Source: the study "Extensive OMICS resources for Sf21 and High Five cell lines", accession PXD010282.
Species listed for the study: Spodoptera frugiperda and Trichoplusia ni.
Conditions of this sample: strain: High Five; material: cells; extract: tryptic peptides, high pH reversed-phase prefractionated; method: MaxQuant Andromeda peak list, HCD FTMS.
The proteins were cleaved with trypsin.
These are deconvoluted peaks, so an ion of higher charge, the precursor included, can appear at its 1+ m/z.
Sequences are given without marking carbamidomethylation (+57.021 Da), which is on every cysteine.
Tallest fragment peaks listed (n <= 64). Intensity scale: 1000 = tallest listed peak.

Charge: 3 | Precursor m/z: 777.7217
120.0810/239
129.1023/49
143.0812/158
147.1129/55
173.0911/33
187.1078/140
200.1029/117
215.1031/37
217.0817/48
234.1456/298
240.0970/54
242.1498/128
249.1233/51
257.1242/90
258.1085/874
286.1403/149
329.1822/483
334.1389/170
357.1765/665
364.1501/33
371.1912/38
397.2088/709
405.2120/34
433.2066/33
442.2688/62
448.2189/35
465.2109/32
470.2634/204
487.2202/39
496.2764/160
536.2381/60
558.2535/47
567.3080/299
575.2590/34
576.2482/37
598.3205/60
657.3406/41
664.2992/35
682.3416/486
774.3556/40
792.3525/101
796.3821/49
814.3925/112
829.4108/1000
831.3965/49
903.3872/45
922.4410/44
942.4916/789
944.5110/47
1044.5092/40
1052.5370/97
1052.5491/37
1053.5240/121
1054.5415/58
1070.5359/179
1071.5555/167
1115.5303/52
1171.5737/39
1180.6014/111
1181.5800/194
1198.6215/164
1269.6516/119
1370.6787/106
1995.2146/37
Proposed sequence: AADVIQSEFTAQQLFDAVYSK, 0.99
Modified residues: none; Elemental formula: C105H159N25O35; Theoretical neutral mass: 2330.1430 Da; Precursor error: +0.1 ppm; Backbone bonds with an ion: 18 of 20; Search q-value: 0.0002; Organism: Trichoplusia ni
Marked peaks: 829.41 y7, 258.11 b3, 942.49 y8, 397.21 y3, 357.18 b4, 682.34 y6, 329.18 a4, 567.31 y5, 234.15 y2, 120.08 Imm-F, 470.26 b5, 1181.58 y10-NH3, 1070.54 y9, 334.14 internal-FDA, 1198.62 y10, 496.28 y4, 143.08 b2, 286.14 internal-ADV, 187.11 internal-DV-CO, 242.15 internal-IQ, 1053.52 y9-NH3, 1269.65 y11, 200.10 internal-AQ, 814.39 b8, 1180.60 y10-H2O, 1370.68 y12, 1052.54 y9-H2O, 257.12 internal-QQ, 442.27 a5, 598.32 b6, 147.11 y1, 240.10 b3-H2O, 1115.53 b11-H2O, 249.12 internal-FT, 796.38 b8-H2O, 129.10 y1-H2O, 217.08 internal-SE, 922.44 y16-H2O 2+, 1044.51 b10-H2O, 215.10 internal-DV, 448.22 internal-FTAQ, 433.21 internal-FDAV, 173.09 internal-TA, 364.15 internal-SEF